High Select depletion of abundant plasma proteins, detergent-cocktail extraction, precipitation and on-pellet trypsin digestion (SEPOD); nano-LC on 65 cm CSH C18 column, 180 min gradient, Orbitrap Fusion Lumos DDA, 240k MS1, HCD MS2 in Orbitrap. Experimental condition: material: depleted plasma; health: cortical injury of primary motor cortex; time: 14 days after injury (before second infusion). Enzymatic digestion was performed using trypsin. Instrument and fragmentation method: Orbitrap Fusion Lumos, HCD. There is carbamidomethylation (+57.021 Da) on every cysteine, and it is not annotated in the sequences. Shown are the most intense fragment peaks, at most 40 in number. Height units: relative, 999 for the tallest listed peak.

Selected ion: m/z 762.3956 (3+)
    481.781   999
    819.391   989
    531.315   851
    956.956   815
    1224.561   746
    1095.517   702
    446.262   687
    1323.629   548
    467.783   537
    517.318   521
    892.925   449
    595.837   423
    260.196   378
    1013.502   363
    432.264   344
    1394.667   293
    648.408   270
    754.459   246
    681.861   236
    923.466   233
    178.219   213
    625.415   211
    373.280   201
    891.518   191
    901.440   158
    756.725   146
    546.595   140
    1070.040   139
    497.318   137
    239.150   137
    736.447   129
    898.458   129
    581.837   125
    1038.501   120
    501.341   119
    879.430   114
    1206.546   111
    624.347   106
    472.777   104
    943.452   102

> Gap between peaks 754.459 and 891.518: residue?
Taking the difference yields 137.059, in agreement with histidine (H), residue mass 137.059.

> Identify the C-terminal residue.
K = lysine.

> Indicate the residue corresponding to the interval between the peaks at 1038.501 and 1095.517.
With a residue mass of 57.021, glycine (G) matches the gap of 57.016.

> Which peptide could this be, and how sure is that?
VRQLKEHAVEGDCDFQLLK (99%)

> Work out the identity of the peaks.
b2-NH3 (239.150), y2 (260.196), y3 (373.280), b7²⁺ (446.262), b8-H2O²⁺ (472.777), b8²⁺ (481.781), b4 (497.318), y4 (501.341), b9²⁺ (531.315), b10²⁺ (595.837), b11²⁺ (624.347), b5 (625.415), y5 (648.408), b12²⁺ (681.861), b6-H2O (736.447), b6 (754.459), precursor-NH3³⁺ (756.725), b14²⁺ (819.391), b7 (891.518), b15²⁺ (892.925), y7 (923.466), b16²⁺ (956.956), b17²⁺ (1013.502), y8 (1038.501), b18²⁺ (1070.040), y9 (1095.517), y10-H2O (1206.546), y10 (1224.561), y11 (1323.629), y12 (1394.667)

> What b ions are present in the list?
b4, b5, b6, b7, b8, b9, b10, b11, b12, b14, b15, b16, b17 and b18.